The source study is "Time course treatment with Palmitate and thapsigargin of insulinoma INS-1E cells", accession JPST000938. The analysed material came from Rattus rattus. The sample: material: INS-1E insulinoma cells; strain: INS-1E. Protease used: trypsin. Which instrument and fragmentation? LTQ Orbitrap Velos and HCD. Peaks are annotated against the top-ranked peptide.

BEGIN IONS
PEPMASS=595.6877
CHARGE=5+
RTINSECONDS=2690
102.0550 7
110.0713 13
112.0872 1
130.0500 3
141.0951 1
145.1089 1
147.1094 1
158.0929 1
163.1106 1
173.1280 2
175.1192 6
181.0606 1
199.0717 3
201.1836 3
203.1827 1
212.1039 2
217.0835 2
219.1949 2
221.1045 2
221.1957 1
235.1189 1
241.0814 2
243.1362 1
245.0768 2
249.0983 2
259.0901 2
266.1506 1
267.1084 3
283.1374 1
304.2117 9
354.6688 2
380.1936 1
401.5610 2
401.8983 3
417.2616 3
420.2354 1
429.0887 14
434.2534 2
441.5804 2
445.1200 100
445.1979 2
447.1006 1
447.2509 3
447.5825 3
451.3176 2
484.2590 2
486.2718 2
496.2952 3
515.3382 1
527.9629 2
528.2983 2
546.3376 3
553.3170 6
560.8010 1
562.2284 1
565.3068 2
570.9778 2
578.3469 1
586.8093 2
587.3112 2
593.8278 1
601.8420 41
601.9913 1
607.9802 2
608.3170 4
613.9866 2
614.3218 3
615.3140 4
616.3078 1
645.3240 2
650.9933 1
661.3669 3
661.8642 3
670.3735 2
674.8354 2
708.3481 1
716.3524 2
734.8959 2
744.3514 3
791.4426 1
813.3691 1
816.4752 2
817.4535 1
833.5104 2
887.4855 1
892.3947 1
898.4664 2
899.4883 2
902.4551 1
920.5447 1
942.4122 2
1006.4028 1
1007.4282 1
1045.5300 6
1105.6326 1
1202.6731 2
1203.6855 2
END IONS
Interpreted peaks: 102.06 is a1+ | 110.07 is immonium H | 112.09 is immonium R-NH3 | 130.05 is b1+ | 158.09 is y1-NH3+ | 175.12 is y1+ | 199.07 is b2-H2O+ | 217.08 is b2+ | 235.12 is b4-NH3++ | 283.14 is int(PNA) | 304.21 is y2++ | 380.19 is int(LEH) | 401.56 is y8+++ | 401.90 is y8+++ M+1 | 417.26 is y4++ | 447.25 is y9+++ | 447.58 is y9+++ M+1 | 486.27 is b4+ | 496.30 is y6++ | 527.96 is y11+++ | 528.30 is y11+++ M+1 | 553.32 is y7++ | 562.23 is int(REEM(ox)) | 570.98 is y12+++ | 587.31 is a5+ | 601.84 is y8++ | 613.99 is y13+++ | 614.32 is y13+++ M+1 | 615.31 is b5+ | 616.31 is b5+ M+1 | 661.37 is y9-H2O++ | 661.86 is y9-NH3++ | 670.37 is y9++ | 716.35 is a6+ | 734.90 is y10++ | 744.35 is b6+ | 791.44 is y11++ | 816.48 is y4-NH3+ | 833.51 is y4+ | 920.54 is y5+ | 942.41 is b8-CH4SO+ | 1006.40 is b8+ | 1105.63 is y7+ | 1202.67 is y8+ | 1203.69 is y8+ M+1
Rank 1: (ac)-SSLREEM(ox)DEEELEHPNASPEK(itraq8)R
ID confidence: 99%
Modifications: acetylation on the N-terminus, oxidation on M7 and an iTRAQ 8-plex tag on K21
Chemical formula: C115[13C]7H196N35[15N]O48S
Calculated mass: 2973.3929 Da
Precursor mass error: +3.1 ppm
Cleavages seen: 18 of 21
Neutral mass: 2973.402 Da
Residues the ladder does not order: L3-R4, M7-D8, P19-E20